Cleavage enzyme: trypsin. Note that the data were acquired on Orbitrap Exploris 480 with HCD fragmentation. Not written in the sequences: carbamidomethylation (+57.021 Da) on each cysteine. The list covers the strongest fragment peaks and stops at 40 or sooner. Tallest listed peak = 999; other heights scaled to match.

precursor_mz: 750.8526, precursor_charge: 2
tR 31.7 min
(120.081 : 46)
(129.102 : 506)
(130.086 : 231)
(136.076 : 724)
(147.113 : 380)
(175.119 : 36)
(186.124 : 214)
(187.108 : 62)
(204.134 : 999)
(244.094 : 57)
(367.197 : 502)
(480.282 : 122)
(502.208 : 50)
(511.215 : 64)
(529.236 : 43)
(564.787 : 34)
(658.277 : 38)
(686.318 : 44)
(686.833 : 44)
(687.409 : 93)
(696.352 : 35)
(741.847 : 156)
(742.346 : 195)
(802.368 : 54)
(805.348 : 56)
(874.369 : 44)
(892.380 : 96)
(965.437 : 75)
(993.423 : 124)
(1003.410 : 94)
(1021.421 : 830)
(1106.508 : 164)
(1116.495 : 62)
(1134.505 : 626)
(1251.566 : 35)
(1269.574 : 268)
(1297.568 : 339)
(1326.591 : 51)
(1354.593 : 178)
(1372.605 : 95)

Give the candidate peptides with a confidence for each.
1. ENEREFSELYGK | confident, 99%

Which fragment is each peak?
m/z 147.113: y1
m/z 204.134: y2
m/z 367.197: y3
m/z 480.282: y4
m/z 696.352: y6
m/z 564.787: y9++
m/z 244.094: b2
m/z 529.236: b4
m/z 658.277: b5
m/z 805.348: b6
m/z 892.380: b7
m/z 1021.421: b8
m/z 511.215: b8++
m/z 1134.505: b9
m/z 1297.568: b10
m/z 1354.593: b11
m/z 129.102: y1-H2O
m/z 130.086: y1-NH3
m/z 186.124: y2-H2O
m/z 187.108: y2-NH3
m/z 874.369: b7-H2O
m/z 1003.410: b8-H2O
m/z 502.208: b8-H2O++
m/z 1116.495: b9-H2O
m/z 993.423: a8
m/z 1106.508: a9
m/z 1269.574: a10
m/z 1326.591: a11
m/z 741.847: prec-H2O++
m/z 120.081: imm F
m/z 136.076: imm Y
m/z 742.346: prec-H2O++ M+1

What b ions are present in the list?
b2, b4, b5, b6, b7, b8, b9, b10 and b11.

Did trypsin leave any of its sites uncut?
missed=1; after R4.

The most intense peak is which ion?
The ion observed at m/z 204.134 is y2. It represents the last 2 residues (GK), charge 1+.